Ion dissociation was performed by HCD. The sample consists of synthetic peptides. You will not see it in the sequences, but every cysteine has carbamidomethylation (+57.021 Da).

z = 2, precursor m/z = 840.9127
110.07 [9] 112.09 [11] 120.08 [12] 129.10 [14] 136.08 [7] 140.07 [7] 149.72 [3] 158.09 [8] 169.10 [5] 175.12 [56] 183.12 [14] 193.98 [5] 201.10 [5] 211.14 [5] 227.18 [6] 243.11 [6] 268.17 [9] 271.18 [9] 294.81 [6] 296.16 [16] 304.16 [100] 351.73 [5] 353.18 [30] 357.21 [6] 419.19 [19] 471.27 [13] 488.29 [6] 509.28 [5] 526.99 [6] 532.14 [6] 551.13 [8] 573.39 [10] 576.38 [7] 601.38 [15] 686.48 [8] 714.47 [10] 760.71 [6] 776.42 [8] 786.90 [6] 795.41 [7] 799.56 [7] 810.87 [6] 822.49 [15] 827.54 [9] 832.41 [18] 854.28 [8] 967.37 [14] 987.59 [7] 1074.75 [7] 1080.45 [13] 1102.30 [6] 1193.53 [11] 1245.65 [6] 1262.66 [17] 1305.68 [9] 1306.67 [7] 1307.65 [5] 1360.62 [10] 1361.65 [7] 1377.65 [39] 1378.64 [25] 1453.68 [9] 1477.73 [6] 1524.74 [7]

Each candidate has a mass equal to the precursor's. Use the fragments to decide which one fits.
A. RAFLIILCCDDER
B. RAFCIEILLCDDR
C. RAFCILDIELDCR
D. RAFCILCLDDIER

Best fit: A
The b and y ion matches total 16 for A, 3 for B, 3 for C and 5 for D.

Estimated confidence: near certain, 99%
Peak annotations:
175.12 → y1+
304.16 → y2+
419.19 → y3+
854.28 → y6+
967.37 → y7+
1080.45 → y8+
1193.53 → y9+
1453.68 → y11+
1524.74 → y12+
488.29 → b4+
601.38 → b5+
714.47 → b6+
827.54 → b7+
987.59 → b8+
1262.66 → b10+
1377.65 → b11+
158.09 → y1-NH3+
357.21 → b3-H2O+
471.27 → b4-NH3+
1360.62 → b11-NH3+
573.39 → a5+
799.56 → a7+
832.41 → p-NH3++
227.18 → internal-LI
112.09 → imm. R-NH3
120.08 → imm. F